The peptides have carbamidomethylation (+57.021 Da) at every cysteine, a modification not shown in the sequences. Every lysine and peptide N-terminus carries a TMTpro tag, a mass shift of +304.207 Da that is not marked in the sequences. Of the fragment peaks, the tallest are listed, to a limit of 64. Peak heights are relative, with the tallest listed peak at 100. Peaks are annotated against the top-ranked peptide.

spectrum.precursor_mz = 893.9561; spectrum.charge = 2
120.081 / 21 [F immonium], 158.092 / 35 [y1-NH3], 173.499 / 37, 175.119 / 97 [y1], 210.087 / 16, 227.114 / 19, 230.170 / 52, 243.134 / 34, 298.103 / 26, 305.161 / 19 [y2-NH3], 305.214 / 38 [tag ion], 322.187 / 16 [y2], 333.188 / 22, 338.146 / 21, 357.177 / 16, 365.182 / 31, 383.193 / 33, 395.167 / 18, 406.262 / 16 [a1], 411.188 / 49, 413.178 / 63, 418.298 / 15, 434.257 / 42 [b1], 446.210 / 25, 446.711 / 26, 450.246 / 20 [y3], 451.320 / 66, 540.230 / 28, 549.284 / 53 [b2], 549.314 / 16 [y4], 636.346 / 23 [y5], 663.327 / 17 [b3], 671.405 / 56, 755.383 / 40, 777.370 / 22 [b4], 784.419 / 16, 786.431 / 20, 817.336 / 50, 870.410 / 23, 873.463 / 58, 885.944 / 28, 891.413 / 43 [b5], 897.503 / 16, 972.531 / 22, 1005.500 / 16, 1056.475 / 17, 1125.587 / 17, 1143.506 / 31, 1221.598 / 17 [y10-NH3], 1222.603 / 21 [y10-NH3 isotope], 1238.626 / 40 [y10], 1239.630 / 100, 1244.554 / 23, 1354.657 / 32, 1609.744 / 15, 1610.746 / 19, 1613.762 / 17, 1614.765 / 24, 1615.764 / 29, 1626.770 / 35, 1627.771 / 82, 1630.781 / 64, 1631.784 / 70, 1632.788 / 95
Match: EDNNNLFSVQFR (0.99)
Modifications: only the fixed ones | Chemical formula: C72[13C]7H120N20[15N]2O25 | Bonds covered: 10 of 11 | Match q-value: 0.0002 | Protein match: Presequence protease, mitochondrial (Pitrm1, A0A0G2K6D5) | Protein positions: 81-92

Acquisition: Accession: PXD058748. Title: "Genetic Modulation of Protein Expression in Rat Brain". The sample is from Rattus norvegicus. Sample conditions: material: whole brain. Proteins were cut into peptides with trypsin. Acquisition: HCD on Orbitrap Fusion.